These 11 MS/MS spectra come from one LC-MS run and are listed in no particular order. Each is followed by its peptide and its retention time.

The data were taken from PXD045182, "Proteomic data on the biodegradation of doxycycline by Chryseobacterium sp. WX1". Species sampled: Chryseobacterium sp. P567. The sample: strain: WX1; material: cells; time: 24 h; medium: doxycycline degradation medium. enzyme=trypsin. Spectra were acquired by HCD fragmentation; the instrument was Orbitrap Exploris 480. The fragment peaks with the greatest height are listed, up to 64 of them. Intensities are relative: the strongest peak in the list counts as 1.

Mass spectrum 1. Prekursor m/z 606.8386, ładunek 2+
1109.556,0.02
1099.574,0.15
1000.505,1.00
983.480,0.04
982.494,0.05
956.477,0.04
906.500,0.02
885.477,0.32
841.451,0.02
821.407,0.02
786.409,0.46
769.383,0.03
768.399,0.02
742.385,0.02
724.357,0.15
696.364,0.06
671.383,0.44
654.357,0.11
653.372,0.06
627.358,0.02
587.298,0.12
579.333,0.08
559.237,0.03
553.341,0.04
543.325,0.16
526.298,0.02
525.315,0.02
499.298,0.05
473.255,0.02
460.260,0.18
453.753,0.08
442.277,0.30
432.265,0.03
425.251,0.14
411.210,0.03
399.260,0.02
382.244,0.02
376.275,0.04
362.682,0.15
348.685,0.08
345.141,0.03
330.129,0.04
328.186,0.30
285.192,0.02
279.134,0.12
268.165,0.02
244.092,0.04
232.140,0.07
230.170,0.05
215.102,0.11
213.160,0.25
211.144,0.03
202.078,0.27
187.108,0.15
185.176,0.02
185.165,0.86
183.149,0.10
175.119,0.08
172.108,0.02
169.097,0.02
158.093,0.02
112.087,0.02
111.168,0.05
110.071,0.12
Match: IVDVDQTPIGR
Estimated confidence: probable
Fragment matches: imm R-NH3 (112.087), y1-NH3 (158.093), y1 (175.119), internal-PI-CO (183.149), a2 (185.165), internal-VD-CO (187.108), internal-PI (211.144), b2 (213.160), internal-VD (215.102), y2 (232.140), internal-DQ (244.092), internal-PIG (268.165), b3 (328.186), internal-DVD (330.129), internal-DQT (345.141), y4-NH3 (425.251), y4 (442.277), y5-H2O (525.315), y5-NH3 (526.298), y5 (543.325), y6-H2O (653.372), y6-NH3 (654.357), y6 (671.383), y7-H2O (768.399), y7-NH3 (769.383), y7 (786.409), y8 (885.477), y9-H2O (982.494), y9-NH3 (983.480), y9 (1000.505), y10 (1099.574)
Retention time: 20.5 min

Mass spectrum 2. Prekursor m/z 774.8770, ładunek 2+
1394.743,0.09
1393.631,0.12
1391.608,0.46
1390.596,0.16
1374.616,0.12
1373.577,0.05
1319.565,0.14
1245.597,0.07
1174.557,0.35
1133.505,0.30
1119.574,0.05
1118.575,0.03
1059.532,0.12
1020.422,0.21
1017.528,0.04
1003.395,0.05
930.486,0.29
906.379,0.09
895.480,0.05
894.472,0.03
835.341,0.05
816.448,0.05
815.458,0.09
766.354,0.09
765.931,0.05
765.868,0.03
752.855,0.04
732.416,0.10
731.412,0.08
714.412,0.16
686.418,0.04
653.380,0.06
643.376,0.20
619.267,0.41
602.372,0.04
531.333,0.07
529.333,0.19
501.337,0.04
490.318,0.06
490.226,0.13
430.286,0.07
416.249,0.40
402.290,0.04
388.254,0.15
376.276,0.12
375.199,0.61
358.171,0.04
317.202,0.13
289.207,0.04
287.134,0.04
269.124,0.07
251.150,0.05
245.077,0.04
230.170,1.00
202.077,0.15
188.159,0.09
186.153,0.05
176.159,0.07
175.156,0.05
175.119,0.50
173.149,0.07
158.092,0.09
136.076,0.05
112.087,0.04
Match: (tmt)-WLNATDEDAER
Estimated confidence: confident
Fragment matches: imm R-NH3 (112.087), y1-NH3 (158.092), y1 (175.119), intact tag (230.170), internal-DE (245.077), y2-NH3 (287.134), y3-NH3 (358.171), y3 (375.199), a1 (388.254), b1 (416.249), y4 (490.226), a2 (501.337), b2 (529.333), y5 (619.267), b3 (643.376), a4 (686.418), b4 (714.412), precursor-H2O++ (765.868), b5 (815.458), y7 (835.341), y8 (906.379), b6 (930.486), y9-NH3 (1003.395), y9 (1020.422), b7 (1059.532), y10 (1133.505), b8 (1174.557), b9 (1245.597)
Retention time: 27.0 min

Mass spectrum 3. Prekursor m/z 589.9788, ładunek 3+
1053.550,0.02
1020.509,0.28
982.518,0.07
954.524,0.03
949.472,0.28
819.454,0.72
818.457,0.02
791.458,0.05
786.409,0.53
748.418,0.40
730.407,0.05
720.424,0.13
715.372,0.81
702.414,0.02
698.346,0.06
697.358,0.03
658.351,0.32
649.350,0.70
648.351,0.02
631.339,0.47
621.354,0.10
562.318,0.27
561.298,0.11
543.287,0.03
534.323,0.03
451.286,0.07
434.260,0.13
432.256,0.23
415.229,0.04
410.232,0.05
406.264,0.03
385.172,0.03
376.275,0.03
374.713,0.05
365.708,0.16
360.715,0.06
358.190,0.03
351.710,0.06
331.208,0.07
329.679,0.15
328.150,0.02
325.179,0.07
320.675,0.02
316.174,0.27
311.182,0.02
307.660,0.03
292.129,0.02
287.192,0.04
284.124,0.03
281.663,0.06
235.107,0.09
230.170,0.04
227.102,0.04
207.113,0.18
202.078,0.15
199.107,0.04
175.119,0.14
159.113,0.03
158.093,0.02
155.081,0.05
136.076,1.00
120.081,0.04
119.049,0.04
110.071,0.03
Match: (tmt)-GFQSVAYAGPETGVR
Estimated confidence: confident
Fragment matches: imm F (120.081), imm Y (136.076), internal-GP (155.081), y1-NH3 (158.093), y1 (175.119), internal-PE-CO (199.107), internal-AY-CO (207.113), internal-PE (227.102), intact tag (230.170), internal-AY (235.107), internal-GPE (284.124), b1 (287.192), internal-YAG (292.129), y6-H2O++ (320.675), internal-PET (328.150), y6++ (329.679), y3 (331.208), y7++ (358.190), internal-GPET (385.172), a2 (406.264), y4-NH3 (415.229), y4 (432.256), b2 (434.260), a3 (534.323), y5-H2O (543.287), y5 (561.298), b3 (562.318), a4 (621.354), b4-H2O (631.339), b4 (649.350), y6 (658.351), y7-H2O (697.358), y7-NH3 (698.346), y7 (715.372), a5 (720.424), b5-H2O (730.407), b5 (748.418), y8 (786.409), a6 (791.458), b6 (819.454), y9 (949.472), a7 (954.524), b7 (982.518), y10 (1020.509), b8 (1053.550)
Retention time: 28.3 min

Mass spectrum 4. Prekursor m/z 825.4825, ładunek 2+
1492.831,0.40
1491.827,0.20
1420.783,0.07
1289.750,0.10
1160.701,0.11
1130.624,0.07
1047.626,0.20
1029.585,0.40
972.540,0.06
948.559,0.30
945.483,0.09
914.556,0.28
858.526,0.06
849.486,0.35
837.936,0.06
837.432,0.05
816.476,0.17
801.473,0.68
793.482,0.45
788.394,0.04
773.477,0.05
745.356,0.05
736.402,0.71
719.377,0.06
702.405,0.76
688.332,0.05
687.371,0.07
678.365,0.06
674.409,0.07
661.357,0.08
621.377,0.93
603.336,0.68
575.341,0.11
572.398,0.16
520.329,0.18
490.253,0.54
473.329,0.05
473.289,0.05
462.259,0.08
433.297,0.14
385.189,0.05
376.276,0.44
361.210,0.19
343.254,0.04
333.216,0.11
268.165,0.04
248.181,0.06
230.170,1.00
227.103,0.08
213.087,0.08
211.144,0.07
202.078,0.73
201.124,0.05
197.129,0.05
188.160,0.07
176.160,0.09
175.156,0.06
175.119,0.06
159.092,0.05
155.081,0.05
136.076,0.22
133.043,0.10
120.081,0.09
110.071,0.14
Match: (tmt)-MELVVLN(deam)TSGK(tmt)
Estimated confidence: confident
Fragment matches: intact tag (230.170), a1 (333.216), b1 (361.210), y1 (376.276), y2 (433.297), a2 (462.259), b2 (490.253), y3 (520.329), a3 (575.341), b3 (603.336), y4 (621.377), a4 (674.409), b4 (702.405), y5-NH3 (719.377), y5 (736.402), a5 (773.477), b5 (801.473), precursor-H2O++ (816.476), y6 (849.486), b6 (914.556), y7 (948.559), b7 (1029.585), y8 (1047.626), b8 (1130.624), y9 (1160.701), y10 (1289.750)
Retention time: 37.5 min

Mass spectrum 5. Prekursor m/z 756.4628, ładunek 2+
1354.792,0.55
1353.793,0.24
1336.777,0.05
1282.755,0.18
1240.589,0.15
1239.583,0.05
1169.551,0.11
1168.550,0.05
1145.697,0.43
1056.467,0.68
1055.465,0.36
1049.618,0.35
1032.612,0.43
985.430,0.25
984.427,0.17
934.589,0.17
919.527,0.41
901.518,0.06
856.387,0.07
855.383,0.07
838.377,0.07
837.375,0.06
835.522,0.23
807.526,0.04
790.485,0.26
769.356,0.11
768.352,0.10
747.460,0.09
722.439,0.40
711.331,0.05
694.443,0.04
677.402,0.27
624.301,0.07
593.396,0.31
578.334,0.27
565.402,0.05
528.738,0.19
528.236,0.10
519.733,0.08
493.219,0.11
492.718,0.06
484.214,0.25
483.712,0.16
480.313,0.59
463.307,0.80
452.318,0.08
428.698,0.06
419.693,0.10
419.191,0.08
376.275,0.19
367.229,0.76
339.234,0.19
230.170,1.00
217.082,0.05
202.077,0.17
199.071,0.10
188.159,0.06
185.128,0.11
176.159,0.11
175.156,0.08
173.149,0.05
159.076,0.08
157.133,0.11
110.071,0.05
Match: (tmt)-HLIELVN(deam)SK(tmt)
Estimated confidence: confident
Fragment matches: imm H (110.071), intact tag (230.170), a1 (339.234), b1 (367.229), y1 (376.275), a2 (452.318), y2 (463.307), b2 (480.313), a3 (565.402), y3 (578.334), b3 (593.396), y4 (677.402), a4 (694.443), b4 (722.439), precursor-H2O++ (747.460), y5 (790.485), a5 (807.526), b5 (835.522), y6-H2O (901.518), y6 (919.527), b6 (934.589), y7 (1032.612), b7 (1049.618), y8 (1145.697)
Retention time: 32.1 min

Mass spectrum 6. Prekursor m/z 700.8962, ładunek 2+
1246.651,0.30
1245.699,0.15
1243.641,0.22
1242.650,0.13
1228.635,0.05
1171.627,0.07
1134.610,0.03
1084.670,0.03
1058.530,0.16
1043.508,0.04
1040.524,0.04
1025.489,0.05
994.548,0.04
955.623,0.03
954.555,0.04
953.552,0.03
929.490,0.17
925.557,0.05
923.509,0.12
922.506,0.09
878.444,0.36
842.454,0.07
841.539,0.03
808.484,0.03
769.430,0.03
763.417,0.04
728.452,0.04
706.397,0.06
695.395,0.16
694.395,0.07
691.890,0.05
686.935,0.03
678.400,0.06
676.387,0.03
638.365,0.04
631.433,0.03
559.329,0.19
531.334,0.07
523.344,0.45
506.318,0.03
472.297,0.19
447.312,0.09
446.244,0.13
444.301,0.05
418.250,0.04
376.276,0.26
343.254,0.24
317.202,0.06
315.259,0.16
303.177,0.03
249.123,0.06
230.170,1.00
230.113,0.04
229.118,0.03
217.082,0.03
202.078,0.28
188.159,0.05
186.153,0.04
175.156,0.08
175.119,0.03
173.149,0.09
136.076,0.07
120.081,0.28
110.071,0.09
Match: (tmt)-IESFGDFK(tmt)
Estimated confidence: confident
Fragment matches: imm F (120.081), internal-ES (217.082), intact tag (230.170), a1 (315.259), b1 (343.254), y1 (376.276), a2 (444.301), b2 (472.297), y2-NH3 (506.318), y2 (523.344), a3 (531.334), b3 (559.329), y3 (638.365), a4 (678.400), precursor-H2O++ (691.890), y4 (695.395), b4 (706.397), b5 (763.417), y5 (842.454), b6 (878.444), y6 (929.490), y7-H2O (1040.524), y7 (1058.530)
Retention time: 35.6 min

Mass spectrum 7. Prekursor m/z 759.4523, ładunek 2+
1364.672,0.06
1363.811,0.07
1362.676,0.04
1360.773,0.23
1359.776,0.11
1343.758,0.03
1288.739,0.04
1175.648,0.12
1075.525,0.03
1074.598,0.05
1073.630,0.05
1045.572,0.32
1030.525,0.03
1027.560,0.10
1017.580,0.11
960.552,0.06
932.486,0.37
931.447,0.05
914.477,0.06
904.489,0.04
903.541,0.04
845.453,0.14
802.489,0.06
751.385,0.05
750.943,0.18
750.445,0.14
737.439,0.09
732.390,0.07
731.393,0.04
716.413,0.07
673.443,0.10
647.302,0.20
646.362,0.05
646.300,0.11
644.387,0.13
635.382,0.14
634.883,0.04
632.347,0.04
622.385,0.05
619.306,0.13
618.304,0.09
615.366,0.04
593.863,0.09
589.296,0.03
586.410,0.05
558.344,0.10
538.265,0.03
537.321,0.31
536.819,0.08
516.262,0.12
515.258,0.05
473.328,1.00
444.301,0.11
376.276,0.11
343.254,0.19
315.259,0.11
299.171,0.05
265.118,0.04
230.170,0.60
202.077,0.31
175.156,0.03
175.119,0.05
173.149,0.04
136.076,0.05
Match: (tmt)-LTNGTESIPK(tmt)
Estimated confidence: confident
Fragment matches: intact tag (230.170), a1 (315.259), b1 (343.254), y1 (376.276), b2 (444.301), y2 (473.328), b3 (558.344), y3 (586.410), b4 (615.366), y4 (673.443), b5 (716.413), precursor-H2O++ (750.445), precursor-NH3++ (750.943), y5 (802.489), b6 (845.453), y6 (903.541), a7 (904.489), b7-H2O (914.477), b7 (932.486), y7 (960.552), a8 (1017.580), b8-H2O (1027.560), b8 (1045.572), y8 (1074.598), y9 (1175.648)
Retention time: 26.4 min

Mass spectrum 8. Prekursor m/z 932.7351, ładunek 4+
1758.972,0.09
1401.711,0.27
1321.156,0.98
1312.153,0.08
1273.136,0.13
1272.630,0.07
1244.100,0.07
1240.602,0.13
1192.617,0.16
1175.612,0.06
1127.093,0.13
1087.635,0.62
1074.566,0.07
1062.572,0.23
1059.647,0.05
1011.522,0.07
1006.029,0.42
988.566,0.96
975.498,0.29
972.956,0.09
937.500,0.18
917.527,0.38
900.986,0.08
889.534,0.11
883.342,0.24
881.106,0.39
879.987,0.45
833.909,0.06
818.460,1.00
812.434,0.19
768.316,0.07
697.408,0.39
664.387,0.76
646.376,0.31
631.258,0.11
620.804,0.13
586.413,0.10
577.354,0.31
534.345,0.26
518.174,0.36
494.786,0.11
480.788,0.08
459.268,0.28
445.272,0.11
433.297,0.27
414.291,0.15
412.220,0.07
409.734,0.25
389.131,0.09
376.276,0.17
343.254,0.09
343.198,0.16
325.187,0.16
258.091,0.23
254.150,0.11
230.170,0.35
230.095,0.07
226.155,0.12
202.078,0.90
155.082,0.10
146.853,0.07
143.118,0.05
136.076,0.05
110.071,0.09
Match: (tmt)-LAYSPGVAVPC(cam)MEIHDK(tmt)PETVYDYTGK(tmt)
Estimated confidence: confident
Fragment matches: imm H (110.071), imm Y (136.076), internal-PG (155.082), internal-PC(cam)-CO (230.095), intact tag (230.170), internal-PGV (254.150), internal-PC(cam) (258.091), internal-PGVA (325.187), b1 (343.254), y1 (376.276), internal-PC(cam)M (389.131), b2 (414.291), y2 (433.297), internal-PC(cam)ME (518.174), y3 (534.345), b3 (577.354), internal-PC(cam)MEI (631.258), b4-H2O (646.376), b4 (664.387), y4 (697.408), internal-PC(cam)MEIH (768.316), y5 (812.434), b6 (818.460), y11++ (879.987), y18+++ (881.106), a7 (889.534), b7 (917.527), y12++ (937.500), y6 (975.498), b8 (988.566), y13++ (1006.029), y14++ (1062.572), y7 (1074.566), b9 (1087.635), y15++ (1127.093), y8 (1175.612), y16++ (1192.617), y17++ (1272.630), y17++ M+1 (1273.136), y18-H2O++ (1312.153), y18++ (1321.156), y10 (1401.711), y11 (1758.972)
Retention time: 36.4 min

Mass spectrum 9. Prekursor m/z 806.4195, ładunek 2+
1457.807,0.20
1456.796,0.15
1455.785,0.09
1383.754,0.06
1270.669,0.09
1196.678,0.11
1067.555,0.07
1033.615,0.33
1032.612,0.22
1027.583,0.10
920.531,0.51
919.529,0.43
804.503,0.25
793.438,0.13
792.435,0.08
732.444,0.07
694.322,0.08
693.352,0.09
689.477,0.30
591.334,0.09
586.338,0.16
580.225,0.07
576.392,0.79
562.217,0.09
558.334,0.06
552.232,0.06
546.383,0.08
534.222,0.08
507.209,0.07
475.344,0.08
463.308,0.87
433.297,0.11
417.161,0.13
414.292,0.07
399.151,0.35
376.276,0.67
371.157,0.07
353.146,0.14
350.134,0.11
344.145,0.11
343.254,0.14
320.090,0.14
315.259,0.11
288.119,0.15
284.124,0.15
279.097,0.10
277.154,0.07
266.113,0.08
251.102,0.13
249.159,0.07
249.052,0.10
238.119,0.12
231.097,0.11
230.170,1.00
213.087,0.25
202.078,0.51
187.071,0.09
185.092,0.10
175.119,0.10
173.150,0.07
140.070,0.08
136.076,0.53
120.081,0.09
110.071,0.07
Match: ETADYLDDILSK(tmt)
Estimated confidence: confident
Fragment matches: imm Y (136.076), internal-AD (187.071), b2-H2O (213.087), intact tag (230.170), b2 (231.097), internal-YL-CO (249.159), internal-DY-CO (251.102), internal-YL (277.154), internal-DY (279.097), b3-H2O (284.124), internal-TAD (288.119), internal-LDD (344.145), internal-ADY (350.134), y1 (376.276), b4-H2O (399.151), b4 (417.161), y2 (463.308), internal-DYLD (507.209), a5 (552.232), b5-H2O (562.217), y3 (576.392), b5 (580.225), y4 (689.477), y5 (804.503), y6 (919.529), y7 (1032.612)
Retention time: 38.8 min

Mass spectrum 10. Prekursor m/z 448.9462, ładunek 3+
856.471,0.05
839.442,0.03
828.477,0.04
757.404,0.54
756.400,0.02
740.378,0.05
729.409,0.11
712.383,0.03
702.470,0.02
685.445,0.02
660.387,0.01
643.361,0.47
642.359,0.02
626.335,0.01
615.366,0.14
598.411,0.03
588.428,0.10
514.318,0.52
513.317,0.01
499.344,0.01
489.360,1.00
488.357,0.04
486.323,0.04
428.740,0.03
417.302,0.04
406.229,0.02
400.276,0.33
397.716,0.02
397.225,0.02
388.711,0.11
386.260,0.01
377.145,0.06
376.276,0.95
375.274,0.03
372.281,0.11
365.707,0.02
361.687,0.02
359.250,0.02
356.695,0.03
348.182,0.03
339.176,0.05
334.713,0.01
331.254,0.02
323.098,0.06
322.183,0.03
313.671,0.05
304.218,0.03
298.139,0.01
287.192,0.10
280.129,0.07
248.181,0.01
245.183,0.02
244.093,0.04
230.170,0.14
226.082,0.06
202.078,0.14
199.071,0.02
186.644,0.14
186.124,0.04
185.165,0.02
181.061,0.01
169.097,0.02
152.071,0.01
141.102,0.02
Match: (tmt)-GINQ(deam)NVLK(tmt)
Estimated confidence: confident
Fragment matches: intact tag (230.170), internal-NQ(deam) (244.093), y2++ (245.183), b1 (287.192), y1-NH3 (359.250), a2 (372.281), y1 (376.276), b2 (400.276), a3 (486.323), y2 (489.360), b3 (514.318), y3 (588.428), a4 (615.366), b4-NH3 (626.335), b4 (643.361), y4-NH3 (685.445), y4 (702.470), a5 (729.409), b5-NH3 (740.378), b5 (757.404), a6 (828.477), b6-NH3 (839.442), b6 (856.471)
Retention time: 27.8 min

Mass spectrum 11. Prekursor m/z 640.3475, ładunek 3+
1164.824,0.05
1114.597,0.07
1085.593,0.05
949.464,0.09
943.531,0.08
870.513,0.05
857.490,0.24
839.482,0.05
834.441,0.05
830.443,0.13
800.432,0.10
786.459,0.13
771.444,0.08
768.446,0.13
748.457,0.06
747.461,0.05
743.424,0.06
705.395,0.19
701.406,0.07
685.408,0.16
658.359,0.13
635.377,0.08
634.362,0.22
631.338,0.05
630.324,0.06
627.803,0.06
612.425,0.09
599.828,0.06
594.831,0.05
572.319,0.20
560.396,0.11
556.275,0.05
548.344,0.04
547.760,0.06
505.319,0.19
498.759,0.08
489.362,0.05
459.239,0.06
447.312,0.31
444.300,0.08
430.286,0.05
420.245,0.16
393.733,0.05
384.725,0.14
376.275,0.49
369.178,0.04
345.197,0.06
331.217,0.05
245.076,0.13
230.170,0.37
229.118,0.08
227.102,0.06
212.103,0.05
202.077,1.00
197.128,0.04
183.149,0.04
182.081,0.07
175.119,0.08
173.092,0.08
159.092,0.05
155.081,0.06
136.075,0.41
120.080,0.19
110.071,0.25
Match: (tmt)-N(deam)NLLTAIDEAEEK(tmt)
Estimated confidence: probable
Fragment matches: intact tag (230.170), b1 (345.197), y1 (376.275), b2 (459.239), y2 (505.319), b3 (572.319), y3 (634.362), b4 (685.408), y4 (705.395), b5-H2O (768.446), b5 (786.459), y5 (834.441), b6-H2O (839.482), b6 (857.490), y6 (949.464), b8 (1085.593)
Retention time: 41.1 min